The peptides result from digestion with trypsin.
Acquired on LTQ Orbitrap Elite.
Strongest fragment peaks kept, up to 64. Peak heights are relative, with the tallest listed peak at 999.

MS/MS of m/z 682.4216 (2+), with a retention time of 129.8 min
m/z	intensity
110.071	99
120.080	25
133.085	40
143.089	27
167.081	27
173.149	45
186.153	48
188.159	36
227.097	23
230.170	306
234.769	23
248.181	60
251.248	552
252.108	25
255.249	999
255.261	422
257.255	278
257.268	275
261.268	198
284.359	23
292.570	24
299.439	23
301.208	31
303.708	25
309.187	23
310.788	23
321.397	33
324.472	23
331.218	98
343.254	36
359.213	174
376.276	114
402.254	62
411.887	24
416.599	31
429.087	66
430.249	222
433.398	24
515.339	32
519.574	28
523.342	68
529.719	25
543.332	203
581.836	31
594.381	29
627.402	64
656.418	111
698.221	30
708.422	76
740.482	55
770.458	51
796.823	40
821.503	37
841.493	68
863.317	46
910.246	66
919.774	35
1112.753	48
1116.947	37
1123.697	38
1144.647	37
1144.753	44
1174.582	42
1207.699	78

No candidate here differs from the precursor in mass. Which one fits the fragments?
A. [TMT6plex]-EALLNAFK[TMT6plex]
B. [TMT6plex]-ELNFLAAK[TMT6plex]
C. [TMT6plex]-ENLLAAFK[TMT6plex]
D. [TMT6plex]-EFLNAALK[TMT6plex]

A, namely [TMT6plex]-EALLNAFK[TMT6plex]. Per candidate, the matched b and y ions number 11 for A, 2 for B, 6 for C and 2 for D.

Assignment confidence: very high
Annotation:
120.080: immonium F
230.170: whole tag
331.218: a1
359.213: b1
376.276: y1
402.254: a2
430.249: b2
515.339: a3
523.342: y2
543.332: b3
594.381: y3
656.418: b4
708.422: y4
770.458: b5
821.503: y5
841.493: b6